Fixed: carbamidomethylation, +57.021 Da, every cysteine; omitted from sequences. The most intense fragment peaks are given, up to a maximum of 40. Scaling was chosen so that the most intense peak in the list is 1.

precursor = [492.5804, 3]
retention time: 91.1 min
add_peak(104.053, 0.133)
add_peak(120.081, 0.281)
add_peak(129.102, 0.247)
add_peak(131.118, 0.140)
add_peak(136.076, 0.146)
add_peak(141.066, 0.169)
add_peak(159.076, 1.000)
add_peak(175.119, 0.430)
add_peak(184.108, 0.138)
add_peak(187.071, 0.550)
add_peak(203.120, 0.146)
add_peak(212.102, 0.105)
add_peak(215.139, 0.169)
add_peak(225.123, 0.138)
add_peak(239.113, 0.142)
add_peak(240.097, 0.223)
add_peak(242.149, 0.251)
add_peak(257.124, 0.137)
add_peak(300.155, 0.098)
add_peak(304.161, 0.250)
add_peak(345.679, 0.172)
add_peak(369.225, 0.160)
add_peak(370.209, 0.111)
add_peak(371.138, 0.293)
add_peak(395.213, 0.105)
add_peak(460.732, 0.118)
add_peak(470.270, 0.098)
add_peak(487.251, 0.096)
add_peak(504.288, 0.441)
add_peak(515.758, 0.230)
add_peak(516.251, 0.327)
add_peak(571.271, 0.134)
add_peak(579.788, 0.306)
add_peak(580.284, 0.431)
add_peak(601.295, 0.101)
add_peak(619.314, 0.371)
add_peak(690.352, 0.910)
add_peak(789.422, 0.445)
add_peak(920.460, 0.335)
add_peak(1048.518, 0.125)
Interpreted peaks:
175.119,y1
504.288,y4
619.314,y5
690.352,y6
345.679,y6^2
789.422,y7
395.213,y7^2
920.460,y8
460.732,y8^2
1048.518,y9
187.071,b2
300.155,b3
515.758,y9-H2O^2
516.251,y9-NH3^2
579.788,y10-H2O^2
580.284,y10-NH3^2
159.076,a2
242.149,internal LQ
257.124,internal QQ
370.209,internal LQQ
104.053,imm M
ID: DALQQMVADSNKR
Estimated confidence: very strong, 99%
Modifications: none
Elemental formula: C59H102N20O22S
Precursor mass error: -0.3 ppm
Matched intensity: 69%
Bond coverage: 9 of 12
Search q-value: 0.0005
Neutral mass: 1474.719 Da
Peptide ends: one end was not made by the enzyme
Stretches of unproven order: D1-A2, S10-K12

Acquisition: Sample origin: Phormidium sp. OSCR. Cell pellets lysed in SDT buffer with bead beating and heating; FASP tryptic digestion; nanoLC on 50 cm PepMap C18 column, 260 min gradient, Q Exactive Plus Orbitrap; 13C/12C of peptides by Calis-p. Sample conditions: material: cell pellet; treatment: 13C-bicarbonate (2% 13C); setting: stirred photobioreactor, 16:8 h light:dark. The digest was prepared with trypsin. Frag. method: HCD.